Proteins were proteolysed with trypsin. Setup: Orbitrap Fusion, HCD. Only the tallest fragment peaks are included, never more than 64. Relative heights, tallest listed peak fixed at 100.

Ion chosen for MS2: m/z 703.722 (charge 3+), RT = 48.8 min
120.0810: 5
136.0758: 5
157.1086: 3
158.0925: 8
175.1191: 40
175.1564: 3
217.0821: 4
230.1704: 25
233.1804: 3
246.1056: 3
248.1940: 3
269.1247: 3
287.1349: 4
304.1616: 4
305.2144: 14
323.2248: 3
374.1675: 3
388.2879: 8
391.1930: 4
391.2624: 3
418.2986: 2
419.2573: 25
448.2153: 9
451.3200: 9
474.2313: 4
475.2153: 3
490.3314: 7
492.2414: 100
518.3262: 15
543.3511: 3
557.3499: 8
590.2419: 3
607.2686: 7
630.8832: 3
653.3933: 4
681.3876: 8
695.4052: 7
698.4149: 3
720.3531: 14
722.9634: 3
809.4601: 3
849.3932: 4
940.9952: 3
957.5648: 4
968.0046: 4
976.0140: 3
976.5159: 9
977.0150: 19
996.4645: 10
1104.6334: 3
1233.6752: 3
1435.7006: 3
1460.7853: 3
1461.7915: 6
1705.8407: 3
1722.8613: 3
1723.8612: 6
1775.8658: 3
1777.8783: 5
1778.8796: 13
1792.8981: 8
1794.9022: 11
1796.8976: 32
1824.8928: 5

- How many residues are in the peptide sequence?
  Length: 12 residues.

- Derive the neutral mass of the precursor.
  The calculation (m/z − 1.00728) × 3 returns 2108.144 Da.

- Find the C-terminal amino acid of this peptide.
  Arginine (R)

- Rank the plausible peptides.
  {"(tmtpro)-NVYK(tmtpro)FELDTSER": "99%"}

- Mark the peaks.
  y4	492.24
y1	175.12
b1	419.26
b2	518.33
y6	720.35
intact tag	305.21
y8	996.46
b4²⁺	557.35
y1-NH3	158.09
b3	681.39
b6²⁺	695.41
y5	607.27
a2	490.33
immonium F	120.08
immonium Y	136.08
y4-H2O	474.23
internal-DT	217.08
y2-NH3	287.13
y2	304.16
y3	391.19
a3	653.39
y7	849.39
y5-NH3	590.24
a1	391.26
y1-H2O	157.11
b8²⁺	809.46
b5²⁺	630.88
y3-NH3	374.17
y4-NH3	475.22

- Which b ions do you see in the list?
  b1, b2, b3, b4, b5, b6 and b8.